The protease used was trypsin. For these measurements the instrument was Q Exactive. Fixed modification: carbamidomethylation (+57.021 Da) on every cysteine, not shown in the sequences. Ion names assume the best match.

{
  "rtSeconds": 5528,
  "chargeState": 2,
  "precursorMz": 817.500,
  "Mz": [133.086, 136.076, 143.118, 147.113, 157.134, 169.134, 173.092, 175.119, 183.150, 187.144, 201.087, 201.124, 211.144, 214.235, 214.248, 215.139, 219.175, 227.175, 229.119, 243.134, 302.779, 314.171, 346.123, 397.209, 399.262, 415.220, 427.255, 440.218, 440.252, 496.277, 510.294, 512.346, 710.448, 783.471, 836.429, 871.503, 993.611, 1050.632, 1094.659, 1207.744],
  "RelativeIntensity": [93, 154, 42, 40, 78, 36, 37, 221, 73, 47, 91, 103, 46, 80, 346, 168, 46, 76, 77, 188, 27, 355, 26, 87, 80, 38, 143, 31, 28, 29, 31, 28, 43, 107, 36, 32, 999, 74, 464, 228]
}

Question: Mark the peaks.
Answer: 175.119 = y1 +R; 783.471 = y7; 993.611 = y9 +PL; 1094.659 = y10 +T; 1207.744 = y11 +L; 243.134 = b2 +LE; 314.171 = b3 +A; 427.255 = b4 +L; 215.139 = a2; 399.262 = a4; 173.092 = int. EA-CO; 183.150 = int. PL-CO; 201.087 = int. EA; 211.144 = int. PL; 227.175 = int. LL; 397.209 = int. PEAV; 496.277 = int. PEAVV

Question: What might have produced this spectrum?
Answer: LEALLTPLPEAVVLR
Confidence: confident
Competing matches: none in contention

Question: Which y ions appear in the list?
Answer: y1, y7, y9, y10 and y11.

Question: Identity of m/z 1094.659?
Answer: The ion y10 accounts for m/z 1094.659: the last 10 residues (TPLPEAVVLR), charge 1+.

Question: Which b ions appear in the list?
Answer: b2, b3 and b4.

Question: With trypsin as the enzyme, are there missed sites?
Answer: There are none.